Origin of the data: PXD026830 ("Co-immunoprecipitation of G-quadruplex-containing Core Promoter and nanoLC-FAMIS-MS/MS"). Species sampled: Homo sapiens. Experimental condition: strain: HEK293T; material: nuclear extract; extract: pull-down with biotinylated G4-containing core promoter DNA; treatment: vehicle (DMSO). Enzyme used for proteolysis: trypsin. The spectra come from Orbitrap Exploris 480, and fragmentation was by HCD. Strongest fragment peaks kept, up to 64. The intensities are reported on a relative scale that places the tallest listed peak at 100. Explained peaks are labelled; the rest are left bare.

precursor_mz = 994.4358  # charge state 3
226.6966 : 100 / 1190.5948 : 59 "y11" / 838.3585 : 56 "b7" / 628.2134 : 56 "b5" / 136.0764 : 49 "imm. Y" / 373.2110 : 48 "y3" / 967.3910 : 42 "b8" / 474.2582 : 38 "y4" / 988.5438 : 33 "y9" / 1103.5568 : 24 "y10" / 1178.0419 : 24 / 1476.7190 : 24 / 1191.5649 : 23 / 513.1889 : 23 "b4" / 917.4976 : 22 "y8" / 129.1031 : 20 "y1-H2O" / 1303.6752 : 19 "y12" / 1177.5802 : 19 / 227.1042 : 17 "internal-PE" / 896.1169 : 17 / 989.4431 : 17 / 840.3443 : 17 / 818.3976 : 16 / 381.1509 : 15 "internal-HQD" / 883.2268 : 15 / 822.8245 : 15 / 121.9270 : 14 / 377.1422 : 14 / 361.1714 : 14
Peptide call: C[+57.0215]SHQDPIESSDSYGDLSDASDLKTPEK
ID confidence: probable, 90%
Modified residues: carbamidomethylation on C1 | Elemental formula: C122H189N33O52S | Calculated mass: 2980.2880 Da | Mass error: -0.8 ppm | Share of listed intensity explained: 61% | Bond coverage: 11 of 26 | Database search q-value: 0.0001 | Protein: POZ-, AT hook-, and zinc finger-containing protein 1 (PATZ1, Q9HBE1) | Residues: 553-579 | Organism: Homo sapiens